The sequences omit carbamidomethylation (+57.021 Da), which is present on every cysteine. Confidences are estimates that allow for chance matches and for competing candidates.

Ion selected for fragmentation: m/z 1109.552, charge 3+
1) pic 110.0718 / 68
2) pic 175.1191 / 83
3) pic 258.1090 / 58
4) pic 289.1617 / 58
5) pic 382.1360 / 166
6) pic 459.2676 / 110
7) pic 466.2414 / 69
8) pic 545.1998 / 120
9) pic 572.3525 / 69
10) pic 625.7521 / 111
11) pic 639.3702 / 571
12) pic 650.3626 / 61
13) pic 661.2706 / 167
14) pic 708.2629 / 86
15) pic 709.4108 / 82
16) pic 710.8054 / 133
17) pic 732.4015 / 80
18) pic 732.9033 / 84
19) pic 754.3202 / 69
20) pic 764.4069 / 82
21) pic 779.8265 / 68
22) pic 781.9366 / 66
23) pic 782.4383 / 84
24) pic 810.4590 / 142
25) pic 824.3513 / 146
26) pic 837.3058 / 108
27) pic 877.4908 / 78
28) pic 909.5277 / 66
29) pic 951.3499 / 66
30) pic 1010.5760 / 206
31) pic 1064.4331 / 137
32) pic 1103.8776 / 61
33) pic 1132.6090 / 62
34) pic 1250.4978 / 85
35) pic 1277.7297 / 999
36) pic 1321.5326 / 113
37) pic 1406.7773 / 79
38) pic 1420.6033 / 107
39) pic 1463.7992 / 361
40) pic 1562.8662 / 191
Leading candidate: EDHYYEGGIGEAVSSAVVGEPGITVTHLAVNR
Confidence: 98%
Other candidates: none found
Modified residues: none | Matched intensity: 92% | Backbone bonds with an ion: 22 of 31 | From protein: Transketolase (TKT, P29401) | Taxon: Homo sapiens | Precursor neutral mass: 3325.634 Da
Annotated peaks: {"y1": 175.1191, "y2": 289.1617, "y4": 459.2676, "y5": 572.3525, "y6": 709.4108, "y7": 810.4590, "y8": 909.5277, "y9": 1010.5760, "y12": 1277.7297, "y12++": 639.3702, "y13": 1406.7773, "y14": 1463.7992, "y14++": 732.4015, "y15": 1562.8662, "y15++": 781.9366, "b3": 382.1360, "b4": 545.1998, "b5": 708.2629, "b6": 837.3058, "b8": 951.3499, "b9": 1064.4331, "b11": 1250.4978, "b11++": 625.7521, "b12": 1321.5326, "b12++": 661.2706, "b13": 1420.6033, "b13++": 710.8054, "b14++": 754.3202, "b16-H2O++": 824.3513, "prec-NH3+++": 1103.8776, "internal GEA": 258.1090, "immonium H": 110.0718, "y14++ isotope": 732.9033, "y15++ isotope": 782.4383}

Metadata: The material is from Homo sapiens. Ion dissociation was performed by HCD.